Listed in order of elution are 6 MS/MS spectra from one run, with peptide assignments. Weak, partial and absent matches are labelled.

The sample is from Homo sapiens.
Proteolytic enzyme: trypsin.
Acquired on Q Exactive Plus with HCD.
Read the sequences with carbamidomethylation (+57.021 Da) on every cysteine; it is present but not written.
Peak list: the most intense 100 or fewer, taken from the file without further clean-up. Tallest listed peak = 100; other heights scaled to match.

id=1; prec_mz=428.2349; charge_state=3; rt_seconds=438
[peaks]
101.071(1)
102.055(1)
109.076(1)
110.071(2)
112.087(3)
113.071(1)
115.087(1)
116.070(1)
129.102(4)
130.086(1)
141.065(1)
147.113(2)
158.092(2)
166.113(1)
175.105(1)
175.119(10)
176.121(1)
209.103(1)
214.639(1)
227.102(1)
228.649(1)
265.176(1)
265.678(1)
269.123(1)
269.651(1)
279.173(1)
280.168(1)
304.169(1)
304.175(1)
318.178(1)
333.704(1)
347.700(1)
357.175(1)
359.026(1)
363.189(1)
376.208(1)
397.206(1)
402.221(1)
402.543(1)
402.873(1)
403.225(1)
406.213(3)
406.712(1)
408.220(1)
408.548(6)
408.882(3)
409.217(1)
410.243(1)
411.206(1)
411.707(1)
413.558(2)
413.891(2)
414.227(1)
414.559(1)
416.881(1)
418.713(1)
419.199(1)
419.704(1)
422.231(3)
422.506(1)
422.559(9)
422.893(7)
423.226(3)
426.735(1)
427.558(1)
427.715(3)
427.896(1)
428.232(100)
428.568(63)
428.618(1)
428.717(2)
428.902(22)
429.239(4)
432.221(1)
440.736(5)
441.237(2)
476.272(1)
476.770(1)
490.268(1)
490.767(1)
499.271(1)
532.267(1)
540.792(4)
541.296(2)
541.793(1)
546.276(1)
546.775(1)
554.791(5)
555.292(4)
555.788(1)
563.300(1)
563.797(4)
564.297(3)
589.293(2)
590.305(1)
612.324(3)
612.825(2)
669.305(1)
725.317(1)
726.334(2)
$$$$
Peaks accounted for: nothing assigned
Peptide: no reliable match
Measured neutral mass: 1281.683 Da

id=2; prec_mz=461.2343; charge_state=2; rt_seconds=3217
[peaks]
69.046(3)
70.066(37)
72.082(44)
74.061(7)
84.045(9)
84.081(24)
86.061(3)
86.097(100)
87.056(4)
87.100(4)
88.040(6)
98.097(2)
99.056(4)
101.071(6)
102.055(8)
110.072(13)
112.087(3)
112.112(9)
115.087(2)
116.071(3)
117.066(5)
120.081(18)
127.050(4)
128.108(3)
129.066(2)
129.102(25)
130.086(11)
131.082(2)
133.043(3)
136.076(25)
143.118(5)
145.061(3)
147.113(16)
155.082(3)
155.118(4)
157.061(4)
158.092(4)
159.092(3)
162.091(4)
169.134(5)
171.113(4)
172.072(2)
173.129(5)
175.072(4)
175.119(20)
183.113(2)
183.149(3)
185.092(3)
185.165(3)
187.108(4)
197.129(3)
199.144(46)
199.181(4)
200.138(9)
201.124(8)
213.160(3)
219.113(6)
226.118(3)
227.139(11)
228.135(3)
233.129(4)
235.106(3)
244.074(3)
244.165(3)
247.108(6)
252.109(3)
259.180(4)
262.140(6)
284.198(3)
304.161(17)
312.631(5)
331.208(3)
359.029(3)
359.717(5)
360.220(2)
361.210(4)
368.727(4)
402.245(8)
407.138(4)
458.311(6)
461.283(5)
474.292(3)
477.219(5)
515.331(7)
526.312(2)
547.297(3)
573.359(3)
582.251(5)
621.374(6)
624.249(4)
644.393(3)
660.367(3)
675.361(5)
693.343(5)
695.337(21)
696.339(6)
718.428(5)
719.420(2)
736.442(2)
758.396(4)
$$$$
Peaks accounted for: nothing assigned
Peptide: unassigned
Measured neutral mass: 920.454 Da

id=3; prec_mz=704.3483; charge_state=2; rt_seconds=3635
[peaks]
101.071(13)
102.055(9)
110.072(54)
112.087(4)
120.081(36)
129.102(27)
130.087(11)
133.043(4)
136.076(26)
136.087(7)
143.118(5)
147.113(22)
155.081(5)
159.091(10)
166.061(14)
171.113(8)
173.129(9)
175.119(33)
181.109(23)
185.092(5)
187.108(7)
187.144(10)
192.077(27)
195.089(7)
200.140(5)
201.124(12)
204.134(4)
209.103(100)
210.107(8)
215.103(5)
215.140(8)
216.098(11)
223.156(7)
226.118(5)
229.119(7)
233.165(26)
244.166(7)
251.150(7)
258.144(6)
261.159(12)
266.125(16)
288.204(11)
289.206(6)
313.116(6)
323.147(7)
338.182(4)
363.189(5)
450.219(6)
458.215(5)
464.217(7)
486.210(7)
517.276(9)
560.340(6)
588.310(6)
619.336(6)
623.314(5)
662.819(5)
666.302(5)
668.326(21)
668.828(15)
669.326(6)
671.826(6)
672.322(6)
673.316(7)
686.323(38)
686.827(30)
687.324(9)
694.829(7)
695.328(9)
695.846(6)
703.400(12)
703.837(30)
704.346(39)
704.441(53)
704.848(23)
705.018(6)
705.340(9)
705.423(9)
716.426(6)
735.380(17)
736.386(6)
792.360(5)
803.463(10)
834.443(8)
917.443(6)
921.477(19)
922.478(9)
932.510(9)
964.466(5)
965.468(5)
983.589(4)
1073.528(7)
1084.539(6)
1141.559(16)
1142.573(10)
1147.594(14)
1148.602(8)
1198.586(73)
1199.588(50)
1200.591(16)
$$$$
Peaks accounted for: nothing assigned
Peptide: unknown
Measured neutral mass: 1406.682 Da

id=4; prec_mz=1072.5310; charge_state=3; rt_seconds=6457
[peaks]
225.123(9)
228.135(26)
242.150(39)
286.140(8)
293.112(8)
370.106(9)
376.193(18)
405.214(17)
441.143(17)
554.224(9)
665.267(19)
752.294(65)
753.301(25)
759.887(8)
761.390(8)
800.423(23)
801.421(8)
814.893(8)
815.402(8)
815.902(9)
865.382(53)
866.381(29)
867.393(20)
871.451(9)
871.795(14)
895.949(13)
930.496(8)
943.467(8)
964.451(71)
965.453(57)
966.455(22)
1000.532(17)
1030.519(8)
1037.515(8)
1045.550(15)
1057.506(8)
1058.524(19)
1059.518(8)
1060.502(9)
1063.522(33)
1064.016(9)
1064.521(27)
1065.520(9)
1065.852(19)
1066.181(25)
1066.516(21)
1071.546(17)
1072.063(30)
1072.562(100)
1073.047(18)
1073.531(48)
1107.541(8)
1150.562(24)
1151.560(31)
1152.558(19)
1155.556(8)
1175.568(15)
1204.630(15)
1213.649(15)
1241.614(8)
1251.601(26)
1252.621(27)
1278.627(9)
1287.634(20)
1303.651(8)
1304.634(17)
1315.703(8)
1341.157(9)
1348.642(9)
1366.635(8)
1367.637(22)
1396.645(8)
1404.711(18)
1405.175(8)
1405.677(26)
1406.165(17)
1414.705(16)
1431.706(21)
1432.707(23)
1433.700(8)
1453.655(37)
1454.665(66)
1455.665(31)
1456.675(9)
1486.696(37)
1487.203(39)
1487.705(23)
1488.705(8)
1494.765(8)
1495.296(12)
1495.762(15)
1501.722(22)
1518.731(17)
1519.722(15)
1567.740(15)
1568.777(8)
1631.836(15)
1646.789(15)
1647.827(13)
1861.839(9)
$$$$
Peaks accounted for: nothing assigned
Peptide: none found
Measured neutral mass: 3214.571 Da

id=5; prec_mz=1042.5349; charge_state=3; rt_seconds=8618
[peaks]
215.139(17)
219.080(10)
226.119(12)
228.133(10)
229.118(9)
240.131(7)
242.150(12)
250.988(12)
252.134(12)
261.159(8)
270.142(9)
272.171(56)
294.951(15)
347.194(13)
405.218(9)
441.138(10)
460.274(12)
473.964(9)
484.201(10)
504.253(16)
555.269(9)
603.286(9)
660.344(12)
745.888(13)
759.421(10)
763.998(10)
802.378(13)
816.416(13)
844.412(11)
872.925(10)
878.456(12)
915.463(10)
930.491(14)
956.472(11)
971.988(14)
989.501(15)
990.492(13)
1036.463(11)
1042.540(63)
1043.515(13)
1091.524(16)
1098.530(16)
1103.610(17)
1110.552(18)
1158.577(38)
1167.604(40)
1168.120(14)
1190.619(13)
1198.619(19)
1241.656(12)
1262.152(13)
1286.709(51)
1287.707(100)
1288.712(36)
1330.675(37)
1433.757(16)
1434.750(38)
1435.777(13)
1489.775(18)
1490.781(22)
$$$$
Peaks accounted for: nothing assigned
Peptide: unassigned
Measured neutral mass: 3124.583 Da

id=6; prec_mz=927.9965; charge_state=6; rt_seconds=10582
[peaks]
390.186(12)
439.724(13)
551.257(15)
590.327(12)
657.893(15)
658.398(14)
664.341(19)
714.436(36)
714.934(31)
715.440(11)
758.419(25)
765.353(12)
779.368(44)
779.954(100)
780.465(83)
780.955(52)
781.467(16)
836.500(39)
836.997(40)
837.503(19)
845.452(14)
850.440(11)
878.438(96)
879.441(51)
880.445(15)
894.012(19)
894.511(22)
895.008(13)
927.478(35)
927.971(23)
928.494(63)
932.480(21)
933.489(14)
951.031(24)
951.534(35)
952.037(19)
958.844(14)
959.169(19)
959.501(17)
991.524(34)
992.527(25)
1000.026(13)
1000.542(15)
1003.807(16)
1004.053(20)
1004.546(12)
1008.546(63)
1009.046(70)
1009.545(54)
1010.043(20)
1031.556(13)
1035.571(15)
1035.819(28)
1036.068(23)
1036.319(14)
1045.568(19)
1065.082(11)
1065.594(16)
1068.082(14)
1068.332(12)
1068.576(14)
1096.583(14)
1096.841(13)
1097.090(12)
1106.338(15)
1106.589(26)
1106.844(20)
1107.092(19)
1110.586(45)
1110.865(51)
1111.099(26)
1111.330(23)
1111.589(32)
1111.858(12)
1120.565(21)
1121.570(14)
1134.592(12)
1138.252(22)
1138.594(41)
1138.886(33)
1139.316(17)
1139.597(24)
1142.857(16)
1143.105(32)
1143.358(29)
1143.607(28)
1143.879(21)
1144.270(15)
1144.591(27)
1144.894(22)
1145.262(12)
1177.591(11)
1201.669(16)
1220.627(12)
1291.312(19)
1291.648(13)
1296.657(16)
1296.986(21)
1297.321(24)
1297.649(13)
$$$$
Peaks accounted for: nothing assigned
Peptide: no reliable match
Measured neutral mass: 5561.935 Da